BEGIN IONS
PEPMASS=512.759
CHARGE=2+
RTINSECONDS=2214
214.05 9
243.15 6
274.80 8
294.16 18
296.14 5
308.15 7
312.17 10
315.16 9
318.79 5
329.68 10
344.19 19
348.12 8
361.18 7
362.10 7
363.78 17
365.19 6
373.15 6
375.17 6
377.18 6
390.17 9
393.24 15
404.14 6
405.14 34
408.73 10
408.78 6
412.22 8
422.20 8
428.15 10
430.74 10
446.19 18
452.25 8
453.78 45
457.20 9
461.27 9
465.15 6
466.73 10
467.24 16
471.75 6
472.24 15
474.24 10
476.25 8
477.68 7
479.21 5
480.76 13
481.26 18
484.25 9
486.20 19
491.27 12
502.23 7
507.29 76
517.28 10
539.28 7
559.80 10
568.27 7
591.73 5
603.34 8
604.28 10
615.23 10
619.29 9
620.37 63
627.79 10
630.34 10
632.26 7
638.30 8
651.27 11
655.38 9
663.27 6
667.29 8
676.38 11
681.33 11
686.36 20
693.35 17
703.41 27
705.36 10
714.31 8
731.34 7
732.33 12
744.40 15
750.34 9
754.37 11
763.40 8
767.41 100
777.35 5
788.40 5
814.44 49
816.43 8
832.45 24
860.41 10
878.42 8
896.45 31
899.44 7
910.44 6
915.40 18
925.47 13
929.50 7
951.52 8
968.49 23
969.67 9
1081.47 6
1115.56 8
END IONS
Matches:
* GAEM[Oxidation]INVFK (prob. 0.99)
Mods: oxidation on M4; Monoisotopic mass: 1023.5059 Da; Matched intensity: 37%; Bond coverage: 8 of 8; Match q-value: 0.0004; Measured neutral mass: 1023.503 Da
Peaks accounted for:
348.12 internal AEM[Oxidation]
375.17 internal M[Oxidation]IN
390.17 internal EM[Oxidation]I
393.24 y3
405.14 b4
474.24 internal M[Oxidation]INV
480.76 p-CH4SO++
484.25 y8++
507.29 y4
568.27 b6-CH4SO
603.34 y5-NH3
604.28 a6
620.37 y5
632.26 b6
703.41 y6-CH4SO
714.31 b7-NH3
731.34 b7
767.41 y6
832.45 y7-CH4SO
860.41 b8-H2O
878.42 b8
896.45 y7

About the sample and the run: The sample was digested using trypsin. Spectra from timsTOF Pro.